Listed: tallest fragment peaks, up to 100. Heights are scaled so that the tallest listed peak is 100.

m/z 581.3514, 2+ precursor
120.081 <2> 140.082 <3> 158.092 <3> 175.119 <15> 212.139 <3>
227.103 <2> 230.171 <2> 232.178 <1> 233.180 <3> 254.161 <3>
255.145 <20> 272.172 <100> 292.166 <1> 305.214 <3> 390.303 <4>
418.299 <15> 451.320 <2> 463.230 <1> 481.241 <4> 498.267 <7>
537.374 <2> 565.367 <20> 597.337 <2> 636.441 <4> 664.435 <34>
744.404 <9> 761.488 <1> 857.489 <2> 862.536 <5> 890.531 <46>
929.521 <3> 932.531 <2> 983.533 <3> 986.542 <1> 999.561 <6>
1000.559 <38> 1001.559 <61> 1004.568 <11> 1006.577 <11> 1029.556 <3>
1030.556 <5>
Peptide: [+304.2071]-LFVPEPR (confidence 99%)
Modified residues: a TMTpro tag on the N-terminus
Molecular formula: C49[13C]7H89N11[15N]2O13
Calculated mass: 1160.6878 Da
Mass error: +0.4 ppm
Share of listed intensity explained: 65%
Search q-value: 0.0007
Source protein: Ral GTPase-activating protein subunit beta (Ralgapb, Q8BQZ4)
Residues: 993-999
Taxon: Mus musculus
Stretches of unproven order: none
Peak identities: 175.119 y1 +R; 272.172 y2 +P; 498.267 y4 +PE; 597.337 y5 +V; 744.404 y6 +F; 418.299 b1 +[+304.2071]-L; 565.367 b2 +F; 664.435 b3 +V; 761.488 b4 +P; 890.531 b5 +E; 158.092 y1-NH3; 254.161 y2-H2O; 255.145 y2-NH3; 481.241 y4-NH3; 390.303 a1; 537.374 a2; 636.441 a3; 862.536 a5; 227.103 internal-PE; 120.081 Imm-F; 305.214 intact tag

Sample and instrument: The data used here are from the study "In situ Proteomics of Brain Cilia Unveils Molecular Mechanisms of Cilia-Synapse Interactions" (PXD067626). Species of origin: Mus musculus. Proximity biotinylation with an Arl13b-TurboID knock-in mouse was used to map the proteome of primary cilia in brain and compare it with kidney cilia. Streptavidin-enriched biotinylated proteins from TurboID and control tissues were quantified by multiplexed TMTpro proteomics after high-pH fractionation. Proteins were subjected to digestion with trypsin. Fragmentation technique: HCD.